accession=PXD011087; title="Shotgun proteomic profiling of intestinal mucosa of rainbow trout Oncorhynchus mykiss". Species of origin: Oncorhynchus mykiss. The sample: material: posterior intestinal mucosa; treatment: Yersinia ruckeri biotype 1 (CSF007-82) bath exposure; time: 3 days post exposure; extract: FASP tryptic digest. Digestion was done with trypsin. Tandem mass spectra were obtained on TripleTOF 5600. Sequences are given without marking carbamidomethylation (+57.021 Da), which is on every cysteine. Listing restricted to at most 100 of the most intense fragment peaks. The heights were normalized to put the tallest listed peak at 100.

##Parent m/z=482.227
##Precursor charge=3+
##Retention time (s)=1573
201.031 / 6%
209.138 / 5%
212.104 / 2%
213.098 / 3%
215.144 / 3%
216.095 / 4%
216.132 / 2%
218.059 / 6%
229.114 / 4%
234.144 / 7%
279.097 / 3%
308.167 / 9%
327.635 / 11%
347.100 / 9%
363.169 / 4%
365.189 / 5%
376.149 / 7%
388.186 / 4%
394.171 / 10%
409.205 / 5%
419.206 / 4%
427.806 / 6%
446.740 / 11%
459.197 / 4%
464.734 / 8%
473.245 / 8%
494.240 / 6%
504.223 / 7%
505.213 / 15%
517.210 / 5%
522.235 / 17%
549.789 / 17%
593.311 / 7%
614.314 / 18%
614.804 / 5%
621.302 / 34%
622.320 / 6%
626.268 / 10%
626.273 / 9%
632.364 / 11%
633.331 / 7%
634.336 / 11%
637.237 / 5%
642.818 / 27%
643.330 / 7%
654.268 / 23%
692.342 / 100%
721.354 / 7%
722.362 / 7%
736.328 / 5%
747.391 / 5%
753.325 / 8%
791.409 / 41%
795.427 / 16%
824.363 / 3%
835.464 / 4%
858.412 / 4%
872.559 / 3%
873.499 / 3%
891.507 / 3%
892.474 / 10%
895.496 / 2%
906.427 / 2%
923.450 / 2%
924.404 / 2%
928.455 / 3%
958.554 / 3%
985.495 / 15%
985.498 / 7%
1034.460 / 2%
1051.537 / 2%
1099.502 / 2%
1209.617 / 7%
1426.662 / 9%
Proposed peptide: CGEIGHVAVQCSK, probability 0.99
Mods: only the fixed ones | Chemical formula: C58H97N19O20S2 | Precursor neutral mass: 1443.659 Da | Stretches of unproven order: S12-K13
Fragment matches:
m/z 234.144: y2+
m/z 394.171: y3+
m/z 522.235: y4+
m/z 621.302: y5+
m/z 692.342: y6+
m/z 791.409: y7+
m/z 928.455: y8+
m/z 464.734: y8++
m/z 985.495: y9+
m/z 549.789: y10++
m/z 614.314: y11++
m/z 642.818: y12++
m/z 218.059: b2+
m/z 347.100: b3+
m/z 517.210: b5+
m/z 654.268: b6+
m/z 327.635: b6++
m/z 753.325: b7+
m/z 824.363: b8+
m/z 923.450: b9+
m/z 216.132: y2-H2O+
m/z 504.223: y4-H2O+
m/z 505.213: y4-NH3+
m/z 1209.617: y11-H2O+
m/z 1034.460: b10-NH3+
m/z 626.273: a6+